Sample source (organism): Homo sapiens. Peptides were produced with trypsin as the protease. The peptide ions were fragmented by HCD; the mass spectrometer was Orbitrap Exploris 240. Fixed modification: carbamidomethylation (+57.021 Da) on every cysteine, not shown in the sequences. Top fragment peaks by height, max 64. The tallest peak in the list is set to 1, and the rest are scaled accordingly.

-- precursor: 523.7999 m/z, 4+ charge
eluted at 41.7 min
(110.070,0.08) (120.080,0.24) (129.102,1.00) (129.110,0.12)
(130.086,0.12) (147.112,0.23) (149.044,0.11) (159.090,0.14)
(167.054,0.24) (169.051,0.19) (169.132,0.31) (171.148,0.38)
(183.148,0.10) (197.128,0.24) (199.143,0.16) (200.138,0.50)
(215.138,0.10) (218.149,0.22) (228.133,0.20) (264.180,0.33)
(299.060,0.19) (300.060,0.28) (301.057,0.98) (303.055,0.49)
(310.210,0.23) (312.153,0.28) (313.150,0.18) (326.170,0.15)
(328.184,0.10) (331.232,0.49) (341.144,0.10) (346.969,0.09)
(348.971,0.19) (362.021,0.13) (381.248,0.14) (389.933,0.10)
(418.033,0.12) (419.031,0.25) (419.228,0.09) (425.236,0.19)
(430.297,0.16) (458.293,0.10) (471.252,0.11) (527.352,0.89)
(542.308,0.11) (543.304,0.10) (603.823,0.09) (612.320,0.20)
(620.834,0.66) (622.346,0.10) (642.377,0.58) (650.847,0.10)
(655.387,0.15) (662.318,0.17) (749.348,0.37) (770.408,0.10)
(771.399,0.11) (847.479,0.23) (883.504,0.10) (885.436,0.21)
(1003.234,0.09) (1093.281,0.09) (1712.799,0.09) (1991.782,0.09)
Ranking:
1) NLKWLDLKDNPLDPVLAK (prob. 99%)
Molecular formula: C97H158N24O27 | Precursor mass error: -1.1 ppm | Explained intensity: 50% | Cleavages seen: 12 of 17 | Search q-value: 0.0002 | Observed mass: 2091.170 Da | Stretches of unproven order: N1-L2, K3-W4, K8-N10, P11-L12
Peak identities:
y1-H2O	129.102
y1-NH3	130.086
y1	147.112
Imm-W	159.090
a2	200.138
y2	218.149
b2	228.133
y5++	264.180
internal PVL	310.210
internal DPV	312.153
internal PLD	326.170
y3	331.232
internal PVLA	381.248
internal LDPV	425.236
y4	430.297
internal LKDN	471.252
y5	527.352
b4	542.308
b10-NH3++	612.320
b10++	620.834
y16+++	622.346
y6	642.377
b5	655.387
b6	770.408
b7	883.504